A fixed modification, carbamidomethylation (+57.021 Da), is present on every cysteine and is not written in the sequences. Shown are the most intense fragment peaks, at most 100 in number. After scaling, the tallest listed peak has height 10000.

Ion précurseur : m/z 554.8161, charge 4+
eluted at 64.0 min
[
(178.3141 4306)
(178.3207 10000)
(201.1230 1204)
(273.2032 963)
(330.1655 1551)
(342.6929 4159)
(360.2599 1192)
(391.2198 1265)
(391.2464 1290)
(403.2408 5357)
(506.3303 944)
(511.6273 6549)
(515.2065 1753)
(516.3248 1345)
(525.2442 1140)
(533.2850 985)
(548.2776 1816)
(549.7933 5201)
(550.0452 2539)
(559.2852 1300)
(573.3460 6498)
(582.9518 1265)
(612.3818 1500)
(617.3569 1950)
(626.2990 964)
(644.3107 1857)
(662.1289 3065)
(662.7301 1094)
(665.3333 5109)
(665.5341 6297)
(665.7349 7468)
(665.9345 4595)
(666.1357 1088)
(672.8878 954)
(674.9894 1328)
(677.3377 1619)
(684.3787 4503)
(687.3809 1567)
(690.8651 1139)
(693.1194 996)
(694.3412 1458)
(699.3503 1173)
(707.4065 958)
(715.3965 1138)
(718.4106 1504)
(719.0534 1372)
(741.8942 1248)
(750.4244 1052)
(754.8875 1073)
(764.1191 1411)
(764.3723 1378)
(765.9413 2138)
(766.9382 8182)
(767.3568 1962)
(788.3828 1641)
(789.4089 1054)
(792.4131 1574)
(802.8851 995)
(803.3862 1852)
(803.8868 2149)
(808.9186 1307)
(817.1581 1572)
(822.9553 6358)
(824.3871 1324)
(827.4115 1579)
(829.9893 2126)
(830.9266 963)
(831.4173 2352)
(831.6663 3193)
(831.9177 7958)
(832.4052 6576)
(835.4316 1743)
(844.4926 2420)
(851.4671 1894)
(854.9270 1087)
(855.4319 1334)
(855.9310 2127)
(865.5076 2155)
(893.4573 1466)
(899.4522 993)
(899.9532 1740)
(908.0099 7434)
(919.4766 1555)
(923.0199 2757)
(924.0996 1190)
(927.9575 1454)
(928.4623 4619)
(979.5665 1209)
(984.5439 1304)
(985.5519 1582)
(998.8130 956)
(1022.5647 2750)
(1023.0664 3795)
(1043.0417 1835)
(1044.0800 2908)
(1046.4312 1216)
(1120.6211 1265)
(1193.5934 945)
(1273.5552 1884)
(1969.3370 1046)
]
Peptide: RTQLGQPPAPGLLPSKADLEK
Confidence in the match: firm, 99%
Modified residues: none
Elemental formula: C98H166N28O30
Calculated mass: 2215.2325 Da
Error: +1.3 ppm
Bond coverage: 14 of 20
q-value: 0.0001
Neutral mass: 2215.235 Da
Order taken from the database: T2-Q3, P8-G11, L13-S15
Annotation:
  342.6929 b6^2
  391.2198 b7^2
  403.2408 c3
  511.6273 y15^3
  516.3248 c4
  559.2852 z5
  573.3460 c5
  617.3569 c12^2
  684.3787 b6
  687.3809 z6
  718.4106 y14^2
  765.9413 c15^2
  766.9382 y15^2
  822.9553 z16^2
  829.9893 c16^2
  851.4671 z17^2
  865.5076 c17^2
  908.0099 z18^2
  923.0199 c18^2
  979.5665 c19^2
  984.5439 z9
  985.5519 z9+1
  1022.5647 z20^2
  1023.0664 z20^2 13C
  1044.0800 c20^2
  1120.6211 c11

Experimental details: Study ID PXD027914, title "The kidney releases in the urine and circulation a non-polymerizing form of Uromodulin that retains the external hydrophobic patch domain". Recorded for this sample: organism: Homo sapiens; method: Orbitrap Fusion Lumos, trypsin digest, EThcD. The peptides result from digestion with trypsin. Fragmentation | EThcD.